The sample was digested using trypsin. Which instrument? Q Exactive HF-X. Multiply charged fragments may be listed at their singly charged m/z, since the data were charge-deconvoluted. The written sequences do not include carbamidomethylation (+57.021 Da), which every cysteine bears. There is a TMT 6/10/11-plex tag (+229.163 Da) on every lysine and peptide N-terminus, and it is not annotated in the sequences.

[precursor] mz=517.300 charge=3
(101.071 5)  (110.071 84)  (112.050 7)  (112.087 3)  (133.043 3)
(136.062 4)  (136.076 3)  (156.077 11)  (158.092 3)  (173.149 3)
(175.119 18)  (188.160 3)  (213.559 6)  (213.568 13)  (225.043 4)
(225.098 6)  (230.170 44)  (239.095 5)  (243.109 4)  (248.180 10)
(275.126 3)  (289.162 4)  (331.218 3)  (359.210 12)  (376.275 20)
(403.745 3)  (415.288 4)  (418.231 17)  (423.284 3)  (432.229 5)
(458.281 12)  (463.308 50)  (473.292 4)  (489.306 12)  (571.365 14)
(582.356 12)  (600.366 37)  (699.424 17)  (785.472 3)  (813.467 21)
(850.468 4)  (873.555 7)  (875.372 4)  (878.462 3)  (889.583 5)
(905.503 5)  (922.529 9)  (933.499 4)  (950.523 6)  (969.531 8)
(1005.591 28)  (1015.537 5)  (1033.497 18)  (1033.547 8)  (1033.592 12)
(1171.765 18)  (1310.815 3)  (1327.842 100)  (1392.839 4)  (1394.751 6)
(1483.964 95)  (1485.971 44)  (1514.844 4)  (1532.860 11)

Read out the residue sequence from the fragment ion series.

The neutral mass of the precursor (m/z 517.300, 3+) is 1548.878 Da.

From the C-terminus, the y series, with water plus one proton (19.018) as its origin:
y1 376.275: +357.257 = K(+229.16)
y2 463.308: +87.033 = S
y3 600.366: +137.058 = H
What remains between the final y ion and the whole peptide (MH+)? 949.52 = a stretch that the mass alone does not identify

In the b series, reading runs from the N-terminus and begins at a proton (1.007):
b1 359.210: +358.203 = E with the terminal +229.16
b2 458.281: +99.071 = V
b3 571.365: +113.084 = L/I
b4 699.424: +128.059 = Q
b5 813.467: +114.043 = N
b6 950.523: +137.056 = H
Between the last b ion and the whole peptide (MH+ - H2O): 581.35 = a stretch that the mass alone does not identify

The spectrum is assigned to EVLQNHHSK, calculated mass 1548.878 Da. Caveat: nothing in these steps tells L from I.

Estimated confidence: confident
Peak labels:
101.071 imm. Q
110.071 imm. H
230.170 cleaved tag
331.218 a1
359.210 b1
376.275 y1
458.281 b2
463.308 y2
571.365 b3
582.356 y3-H2O
600.366 y3
699.424 b4
785.472 a5
813.467 b5
922.529 a6
933.499 b6-NH3
950.523 b6